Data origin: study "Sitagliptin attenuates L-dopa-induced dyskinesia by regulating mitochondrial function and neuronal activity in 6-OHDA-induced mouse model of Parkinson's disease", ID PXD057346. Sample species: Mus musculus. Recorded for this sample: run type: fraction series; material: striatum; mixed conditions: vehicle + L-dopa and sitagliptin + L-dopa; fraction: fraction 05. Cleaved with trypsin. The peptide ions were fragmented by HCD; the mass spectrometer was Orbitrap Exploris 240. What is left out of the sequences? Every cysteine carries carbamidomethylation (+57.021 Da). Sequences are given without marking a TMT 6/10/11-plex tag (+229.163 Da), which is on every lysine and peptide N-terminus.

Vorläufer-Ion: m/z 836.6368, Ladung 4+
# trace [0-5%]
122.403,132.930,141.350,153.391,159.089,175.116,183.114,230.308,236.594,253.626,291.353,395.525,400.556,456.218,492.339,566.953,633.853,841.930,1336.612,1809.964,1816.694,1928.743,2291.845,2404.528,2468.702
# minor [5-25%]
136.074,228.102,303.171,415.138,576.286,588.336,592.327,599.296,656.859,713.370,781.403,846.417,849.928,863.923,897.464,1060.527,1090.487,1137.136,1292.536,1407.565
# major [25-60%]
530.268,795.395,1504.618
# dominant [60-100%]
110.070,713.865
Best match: GQDPSRVTLQDYHLPDSDEDEETAIQR
Confidence in the match: highly likely
PTMs: only the fixed ones
Explained intensity: 65%
Bond coverage: 13 of 26
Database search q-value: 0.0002
Taxon: Mus musculus
Observed mass: 3342.518 Da
Residues whose order the peaks leave open: G1-D3, P4-L9, Q10-D11, S17-D18, E19-D20, T23-I25
Fragment annotation: 110.070: imm H | 136.074: imm Y | 175.116: y1 | 303.171: y2 | 415.138: internal-PDSD | 530.268: b3 | 576.286: b13(3+) | 588.336: y5 | 592.327: b9(2+) | 713.865: b11(2+) | 795.395: b12(2+) | 846.417: y7 | 863.923: b13(2+) | 1090.487: y9 | 1292.536: y11 | 1407.565: y12 | 1504.618: y13